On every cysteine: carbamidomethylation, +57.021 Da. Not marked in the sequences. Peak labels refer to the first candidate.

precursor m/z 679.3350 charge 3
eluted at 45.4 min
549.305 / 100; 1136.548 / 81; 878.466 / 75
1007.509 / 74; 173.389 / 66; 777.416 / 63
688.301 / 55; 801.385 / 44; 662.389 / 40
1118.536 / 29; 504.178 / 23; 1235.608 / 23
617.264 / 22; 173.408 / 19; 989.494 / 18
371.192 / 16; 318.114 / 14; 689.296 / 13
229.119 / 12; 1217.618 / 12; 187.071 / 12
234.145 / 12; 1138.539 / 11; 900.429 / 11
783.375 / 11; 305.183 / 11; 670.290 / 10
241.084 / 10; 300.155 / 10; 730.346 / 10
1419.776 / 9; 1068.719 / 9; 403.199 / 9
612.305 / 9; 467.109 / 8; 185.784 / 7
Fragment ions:
b_2 187.071
internal VE 229.119
y_2 234.145
internal DAL 300.155
y_3 305.183
b_3 318.114
internal DALA 371.192
internal PFAS 403.199
b_5 504.178
y_5 549.305
b_6 617.264
y_6 662.389
b_7-18 670.290
b_7 688.301
y_7 777.416
b_8-18 783.375
b_8 801.385
y_8 878.466
y_9-18 989.494
y_9 1007.509
y_10-18 1118.536
y_10 1136.548
y_11-18 1217.618
Best match: ADMDALALVEETDLPFASK
P(correct): 0.99
PTMs: none
Formula: C89H142N20O32S
Theoretical neutral mass: 2034.9820 Da
Precursor error: +0.6 ppm
Explained intensity: 78%
Backbone bonds with an ion: 14 of 18
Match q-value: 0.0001
Precursor neutral mass: 2034.983 Da
Order not fixed by the main ion series: A1-D2, D4-A5, P15-F16, S18-K19

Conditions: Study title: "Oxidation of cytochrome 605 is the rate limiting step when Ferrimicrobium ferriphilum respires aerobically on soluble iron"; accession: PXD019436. The specimen is from Ferrimicrobium acidiphilum DSM 19497. Digestion was done with trypsin. Fragmentation by HCD; spectra measured on Orbitrap Fusion.